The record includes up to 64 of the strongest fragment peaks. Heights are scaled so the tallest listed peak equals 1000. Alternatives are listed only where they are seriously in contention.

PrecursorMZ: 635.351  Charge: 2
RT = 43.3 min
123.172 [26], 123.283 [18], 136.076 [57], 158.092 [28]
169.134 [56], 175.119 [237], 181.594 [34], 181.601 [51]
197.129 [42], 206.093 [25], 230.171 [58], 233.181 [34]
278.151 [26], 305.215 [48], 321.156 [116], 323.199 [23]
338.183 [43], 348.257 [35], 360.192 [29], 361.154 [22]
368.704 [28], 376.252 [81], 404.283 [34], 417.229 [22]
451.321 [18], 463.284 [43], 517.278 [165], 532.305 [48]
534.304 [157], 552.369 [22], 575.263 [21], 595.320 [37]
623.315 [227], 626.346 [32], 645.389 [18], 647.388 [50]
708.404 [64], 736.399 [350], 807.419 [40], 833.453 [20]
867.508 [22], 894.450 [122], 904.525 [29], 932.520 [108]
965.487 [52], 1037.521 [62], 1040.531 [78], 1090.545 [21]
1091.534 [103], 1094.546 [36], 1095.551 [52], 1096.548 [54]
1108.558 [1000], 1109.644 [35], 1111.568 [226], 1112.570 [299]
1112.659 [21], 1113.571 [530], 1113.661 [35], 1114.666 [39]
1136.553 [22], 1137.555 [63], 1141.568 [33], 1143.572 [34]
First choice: [TMTpro]-ASC[Carbamidomethyl]LPVYR - 99%
Elemental formula: C50[13C]7H93N13[15N]2O15S
Intensity explained: 39%
Bonds covered: 7 of 7
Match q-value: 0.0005
Protein: Sarcosine dehydrogenase, mitochondrial (Sardh, Q99LB7)
Location: 743-750
Organism: Mus musculus
Annotation: 136.076 is imm. Y, 158.092 is y1-NH3+, 175.119 is y1+, 305.215 is intact tag, 321.156 is y2-NH3+, 338.183 is y2+, 348.257 is a1+, 360.192 is int. PVY, 361.154 is int. SC[Carbamidomethyl]L, 376.252 is b1+, 463.284 is b2+, 517.278 is y4-NH3+, 534.304 is y4+, 595.320 is a3+, 623.315 is b3+, 626.346 is p-H2O++, 647.388 is y5+, 708.404 is a4+, 736.399 is b4+, 807.419 is y6+, 833.453 is b5+, 894.450 is y7+, 904.525 is a6+, 932.520 is b6+

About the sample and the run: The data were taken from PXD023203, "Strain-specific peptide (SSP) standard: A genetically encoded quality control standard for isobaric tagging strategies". Species: Mus musculus. Peptides were produced with trypsin as the protease. The measurements used Orbitrap Eclipse as the mass spectrometer and HCD for fragmentation.